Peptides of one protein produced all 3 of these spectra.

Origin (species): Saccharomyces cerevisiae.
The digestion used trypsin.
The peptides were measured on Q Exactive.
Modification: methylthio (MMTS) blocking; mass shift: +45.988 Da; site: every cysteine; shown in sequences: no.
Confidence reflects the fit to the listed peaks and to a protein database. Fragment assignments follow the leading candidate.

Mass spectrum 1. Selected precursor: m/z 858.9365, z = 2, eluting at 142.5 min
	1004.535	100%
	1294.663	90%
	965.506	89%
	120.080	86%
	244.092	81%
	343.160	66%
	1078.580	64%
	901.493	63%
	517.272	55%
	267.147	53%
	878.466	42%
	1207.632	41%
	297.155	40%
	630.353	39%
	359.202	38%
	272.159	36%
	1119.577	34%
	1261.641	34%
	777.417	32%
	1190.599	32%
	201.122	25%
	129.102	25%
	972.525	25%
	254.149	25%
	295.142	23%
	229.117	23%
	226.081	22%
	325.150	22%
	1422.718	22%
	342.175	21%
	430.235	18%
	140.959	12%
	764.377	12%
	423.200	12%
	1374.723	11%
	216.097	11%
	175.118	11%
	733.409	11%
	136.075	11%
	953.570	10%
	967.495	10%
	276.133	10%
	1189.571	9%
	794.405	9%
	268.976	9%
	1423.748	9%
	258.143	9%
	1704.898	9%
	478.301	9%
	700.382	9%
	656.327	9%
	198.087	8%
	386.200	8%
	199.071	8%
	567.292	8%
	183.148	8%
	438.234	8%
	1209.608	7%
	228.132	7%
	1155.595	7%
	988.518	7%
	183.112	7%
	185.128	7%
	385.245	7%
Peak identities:
| m/z | ion |
|---|---|
| 175.118 | y1 +R |
| 359.202 | y3 +PS |
| 430.235 | y4 +A |
| 517.272 | y5 +S |
| 630.353 | y6 +I |
| 777.417 | y7 +F |
| 878.466 | y8 +T |
| 965.506 | y9 +S |
| 1078.580 | y10 +L |
| 1207.632 | y11 +E |
| 1294.663 | y12 +S |
| 1422.718 | y13 +Q |
| 295.142 | b2 +FF |
| 423.200 | b3 +Q |
| 342.175 | y3-NH3 |
| 1190.599 | y11-NH3 |
| 267.147 | a2 |
| 183.112 | int LS-H2O |
| 198.087 | int QS-H2O |
| 201.122 | int LS |
| 216.097 | int QS |
| 254.149 | int ISA-H2O |
| 272.159 | int ISA |
| 276.133 | int FQ |
| 343.160 | int SAPS |
| 120.080 | imm(F) |
Call: FFQSELSTFISAPSR
Probability: 99%

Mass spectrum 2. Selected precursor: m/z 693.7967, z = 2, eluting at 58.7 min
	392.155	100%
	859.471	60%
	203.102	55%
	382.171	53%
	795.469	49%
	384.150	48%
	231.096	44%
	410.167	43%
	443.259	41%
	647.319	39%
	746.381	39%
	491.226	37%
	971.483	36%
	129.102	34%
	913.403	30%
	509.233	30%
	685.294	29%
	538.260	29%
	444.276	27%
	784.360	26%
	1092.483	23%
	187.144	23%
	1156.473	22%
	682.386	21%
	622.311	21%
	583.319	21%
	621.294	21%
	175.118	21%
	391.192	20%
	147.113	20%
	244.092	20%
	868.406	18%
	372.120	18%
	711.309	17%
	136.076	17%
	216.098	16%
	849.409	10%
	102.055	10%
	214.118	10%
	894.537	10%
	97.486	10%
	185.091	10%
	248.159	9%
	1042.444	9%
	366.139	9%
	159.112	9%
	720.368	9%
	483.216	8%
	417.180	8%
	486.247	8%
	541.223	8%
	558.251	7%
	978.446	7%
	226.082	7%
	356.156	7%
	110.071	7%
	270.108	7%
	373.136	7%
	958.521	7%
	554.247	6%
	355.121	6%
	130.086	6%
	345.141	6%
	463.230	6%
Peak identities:
| m/z | ion |
|---|---|
| 175.118 | y1 +R |
| 391.192 | y3 +TD |
| 538.260 | y4 +F |
| 685.294 | y5 +M(+15.99) |
| 784.360 | y6 +V |
| 913.403 | y7 +E |
| 1042.444 | y8 +E |
| 1156.473 | y9 +N |
| 231.096 | b2 +TE |
| 345.141 | b3 +N |
| 621.294 | y5-CH4SO |
| 720.368 | y6-CH4SO |
| 849.409 | y7-CH4SO |
| 978.446 | y8-CH4SO |
| 1092.483 | y9-CH4SO |
| 203.102 | a2 |
| 355.121 | int ENE-H2O |
| 373.136 | int ENE |
| 102.055 | imm(E) |
Call: TENEEVM(+15.99)FTDR
Probability: 99%

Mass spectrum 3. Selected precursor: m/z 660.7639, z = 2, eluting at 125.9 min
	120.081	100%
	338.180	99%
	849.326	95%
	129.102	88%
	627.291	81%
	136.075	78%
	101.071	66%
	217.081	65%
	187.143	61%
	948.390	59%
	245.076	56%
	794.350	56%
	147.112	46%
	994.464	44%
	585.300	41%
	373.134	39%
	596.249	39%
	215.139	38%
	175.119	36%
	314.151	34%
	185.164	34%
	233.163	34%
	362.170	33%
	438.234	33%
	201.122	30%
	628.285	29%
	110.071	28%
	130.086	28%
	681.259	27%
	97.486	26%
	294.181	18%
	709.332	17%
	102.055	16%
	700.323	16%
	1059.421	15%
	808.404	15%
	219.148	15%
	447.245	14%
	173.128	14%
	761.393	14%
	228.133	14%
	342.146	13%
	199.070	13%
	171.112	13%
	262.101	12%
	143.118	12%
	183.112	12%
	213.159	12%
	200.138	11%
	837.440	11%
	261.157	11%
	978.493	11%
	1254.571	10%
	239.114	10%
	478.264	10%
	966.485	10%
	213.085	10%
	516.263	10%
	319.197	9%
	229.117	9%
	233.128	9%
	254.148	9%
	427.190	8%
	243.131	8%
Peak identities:
| m/z | ion |
|---|---|
| 147.112 | y1 +K |
| 294.181 | y2 +F |
| 438.234 | y4 +GS |
| 585.300 | y5 +F |
| 700.323 | y6 +D |
| 849.326 | y7 +C |
| 948.390 | y8 +V |
| 245.076 | b2 +DE |
| 373.134 | b3 +Q |
| 129.102 | y1-H2O |
| 130.086 | y1-NH3 |
| 1059.421 | y9-NH3 |
| 217.081 | a2 |
| 101.071 | imm(Q) |
| 102.055 | imm(E) |
| 120.081 | imm(F) |
Call: DEQVCDFGSFK
Probability: 99%
Apparently also in the isolation window: M(+15.99)TAEKPDPTLAVICGAATK, charge 3, m/z 660.33; its peaks: y3 319.197, y6 596.249, y7 709.332, y8 808.404

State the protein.
E3 ubiquitin-protein ligase HEL2 (HEL2, Q05580).

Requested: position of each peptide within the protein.
TENEEVMFTDR (105-115), DEQVCDFGSFK (159-169), FFQSELSTFISAPSR (317-331).

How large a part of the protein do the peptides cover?
6% of the sequence (37 out of 639 residues).